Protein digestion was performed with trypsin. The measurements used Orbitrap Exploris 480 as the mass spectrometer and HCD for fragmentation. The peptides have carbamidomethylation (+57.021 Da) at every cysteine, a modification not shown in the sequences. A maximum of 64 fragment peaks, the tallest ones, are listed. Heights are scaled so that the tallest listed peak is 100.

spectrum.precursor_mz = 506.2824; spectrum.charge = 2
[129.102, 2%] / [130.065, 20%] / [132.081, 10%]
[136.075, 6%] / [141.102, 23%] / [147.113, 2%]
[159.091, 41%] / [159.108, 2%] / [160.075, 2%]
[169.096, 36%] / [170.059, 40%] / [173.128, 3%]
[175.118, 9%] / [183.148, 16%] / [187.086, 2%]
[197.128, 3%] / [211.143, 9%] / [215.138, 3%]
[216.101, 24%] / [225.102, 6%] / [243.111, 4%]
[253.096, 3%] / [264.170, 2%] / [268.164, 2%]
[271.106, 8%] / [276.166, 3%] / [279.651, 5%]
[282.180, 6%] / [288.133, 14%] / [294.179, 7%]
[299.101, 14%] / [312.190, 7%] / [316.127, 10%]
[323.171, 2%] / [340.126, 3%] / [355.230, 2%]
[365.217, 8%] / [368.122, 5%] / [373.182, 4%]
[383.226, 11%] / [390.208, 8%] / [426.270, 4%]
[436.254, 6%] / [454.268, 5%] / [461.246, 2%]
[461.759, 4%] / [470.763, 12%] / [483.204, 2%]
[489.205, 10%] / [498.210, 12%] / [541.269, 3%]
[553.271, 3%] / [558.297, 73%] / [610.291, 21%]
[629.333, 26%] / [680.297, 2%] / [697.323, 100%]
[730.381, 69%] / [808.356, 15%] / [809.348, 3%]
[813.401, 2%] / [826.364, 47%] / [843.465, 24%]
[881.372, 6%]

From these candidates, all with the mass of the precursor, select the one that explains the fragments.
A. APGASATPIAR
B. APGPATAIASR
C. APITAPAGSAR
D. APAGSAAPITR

C fits best.

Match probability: 0.99
Fragment assignments:
558.297  y(6)
730.381  y(8)
169.096  b(2)
629.333  y(7)
843.465  y(9)
141.102  a(2)
183.148  int PI-CO
470.763  y(10)²⁺
383.226  b(4)
175.118  y(1)
211.143  int PI
365.217  b(4)-H2O
390.208  y(4)
312.190  int PIT
294.179  int PIT-H2O
282.180  b(3)
436.254  b(5)-H2O
279.651  y(6)²⁺
454.268  b(5)
461.759  y(10)-H2O²⁺
426.270  a(5)
373.182  y(4)-NH3
197.128  int IT-H2O
541.269  y(6)-NH3
215.138  int IT
264.170  b(3)-H2O
355.230  a(4)
461.246  y(5)